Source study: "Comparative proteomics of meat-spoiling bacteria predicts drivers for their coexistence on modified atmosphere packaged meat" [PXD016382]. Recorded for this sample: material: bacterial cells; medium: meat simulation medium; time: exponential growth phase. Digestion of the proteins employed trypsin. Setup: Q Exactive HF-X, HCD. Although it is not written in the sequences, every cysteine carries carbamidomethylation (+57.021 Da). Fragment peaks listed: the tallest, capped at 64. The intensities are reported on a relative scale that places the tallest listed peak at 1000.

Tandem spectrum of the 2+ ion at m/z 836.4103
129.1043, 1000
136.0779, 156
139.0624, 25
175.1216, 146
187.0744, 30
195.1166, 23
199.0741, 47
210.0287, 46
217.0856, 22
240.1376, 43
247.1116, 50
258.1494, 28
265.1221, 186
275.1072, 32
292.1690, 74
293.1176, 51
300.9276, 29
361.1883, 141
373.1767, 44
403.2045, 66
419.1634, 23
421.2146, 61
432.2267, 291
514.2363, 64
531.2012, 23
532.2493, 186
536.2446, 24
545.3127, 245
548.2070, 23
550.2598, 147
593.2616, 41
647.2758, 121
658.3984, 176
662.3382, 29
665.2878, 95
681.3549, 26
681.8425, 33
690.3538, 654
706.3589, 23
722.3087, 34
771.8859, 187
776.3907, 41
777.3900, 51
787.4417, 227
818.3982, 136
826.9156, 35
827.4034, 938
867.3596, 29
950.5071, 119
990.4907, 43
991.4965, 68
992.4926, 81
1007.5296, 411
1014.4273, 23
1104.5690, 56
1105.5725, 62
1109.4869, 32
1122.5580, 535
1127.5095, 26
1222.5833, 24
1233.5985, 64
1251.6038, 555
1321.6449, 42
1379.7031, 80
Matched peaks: 175.12 y1 +R | 361.19 y3 +GE | 432.23 y4 +A | 545.31 y5 +I | 658.40 y6 +I | 787.44 y7 +E | 950.51 y8 +Y | 1007.53 y9 +G | 1122.56 y10 +D | 1251.60 y11 +E | 1379.70 y12 +K | 690.35 y12 2+ | 771.89 y13 2+ +Y | 293.12 b2 +EY | 421.21 b3 +K | 550.26 b4 +E | 665.29 b5 +D | 722.31 b6 +G | 1014.43 b8 +YE | 1127.51 b9 +I | 1233.60 y11-H2O | 681.35 y12-H2O 2+ | 681.84 y12-NH3 2+ | 275.11 b2-H2O | 403.20 b3-H2O | 532.25 b4-H2O | 647.28 b5-H2O | 867.36 b7-H2O | 1109.49 b9-H2O | 1222.58 b10-H2O | 265.12 a2 | 827.40 precursor-H2O 2+ | 187.07 int. GE | 240.14 int. KE-H2O | 258.15 int. KE | 292.17 int. YK | 373.18 int. KED | 536.24 int. YKED | 136.08 imm. Y
Potential peptides:
  EYKEDGYEIIAGER (confidence 99%)
Mods: none | Elemental formula: C73H110N18O27 | Calculated monoisotopic mass: 1670.7788 Da | Precursor mass error: +16.3 ppm | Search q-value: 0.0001 | Protein match: DNA-binding protein Spo0J-like (noc, A0A1D2JYU8) | Observed mass: 1670.806 Da